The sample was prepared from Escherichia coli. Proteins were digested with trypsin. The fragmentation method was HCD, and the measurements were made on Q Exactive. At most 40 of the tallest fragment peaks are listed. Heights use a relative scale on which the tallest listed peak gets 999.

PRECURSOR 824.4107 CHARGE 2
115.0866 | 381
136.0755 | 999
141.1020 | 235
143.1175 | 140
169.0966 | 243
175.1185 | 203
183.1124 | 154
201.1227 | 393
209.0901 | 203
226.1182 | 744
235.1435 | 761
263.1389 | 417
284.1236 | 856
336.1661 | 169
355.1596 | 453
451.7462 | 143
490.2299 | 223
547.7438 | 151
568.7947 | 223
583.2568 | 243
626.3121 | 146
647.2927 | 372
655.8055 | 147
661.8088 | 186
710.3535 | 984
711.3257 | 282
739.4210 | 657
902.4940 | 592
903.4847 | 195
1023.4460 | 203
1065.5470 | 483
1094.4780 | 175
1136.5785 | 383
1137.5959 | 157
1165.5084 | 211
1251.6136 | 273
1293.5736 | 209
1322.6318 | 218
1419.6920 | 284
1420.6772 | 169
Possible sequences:
1. EVPADAYYGVH[Carbamidomethyl]TLR | 70%
2. something else | 30%
Matched peaks: 175.1185 [y1], 739.4210 [y6], 902.4940 [y7], 451.7462 [y7++], 1065.5470 [y8], 1136.5785 [y9], 568.7947 [y9++], 1251.6136 [y10], 626.3121 [y10++], 1322.6318 [y11], 1419.6920 [y12], 710.3535 [y12++], 201.1227 [a2], 141.1020 [internal PA-CO], 169.0966 [internal PA], 284.1236 [internal PAD], 355.1596 [internal PADA], 136.0755 [imm. Y]